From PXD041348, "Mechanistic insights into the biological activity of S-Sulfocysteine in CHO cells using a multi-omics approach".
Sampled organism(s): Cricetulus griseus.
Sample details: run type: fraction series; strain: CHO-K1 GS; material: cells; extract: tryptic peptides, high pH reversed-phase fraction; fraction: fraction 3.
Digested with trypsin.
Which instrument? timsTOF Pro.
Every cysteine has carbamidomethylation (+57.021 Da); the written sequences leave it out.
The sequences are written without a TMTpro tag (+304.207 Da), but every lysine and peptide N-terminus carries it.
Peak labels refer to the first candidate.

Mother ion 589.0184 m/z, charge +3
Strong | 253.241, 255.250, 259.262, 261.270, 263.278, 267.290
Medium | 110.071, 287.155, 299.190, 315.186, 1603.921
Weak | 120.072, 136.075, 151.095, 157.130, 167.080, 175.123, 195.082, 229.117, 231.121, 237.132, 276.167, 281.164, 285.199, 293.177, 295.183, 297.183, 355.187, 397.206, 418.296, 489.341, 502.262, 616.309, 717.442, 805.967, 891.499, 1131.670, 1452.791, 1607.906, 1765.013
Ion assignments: 276.17 = y2, 502.26 = y4, 616.31 = y5, 418.30 = b1, 489.34 = b2, 717.44 = b4
Likeliest peptide: IALDKNPETR
Chance of being right: 90%
Mods: only the fixed ones
Precursor error: -3.2 ppm
Share of listed intensity explained: 3%
Cleavages seen: 6 of 9
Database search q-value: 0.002
Precursor neutral mass: 1764.033 Da
Order not fixed by the main ion series: L3-D4, P7-E8, T9-R10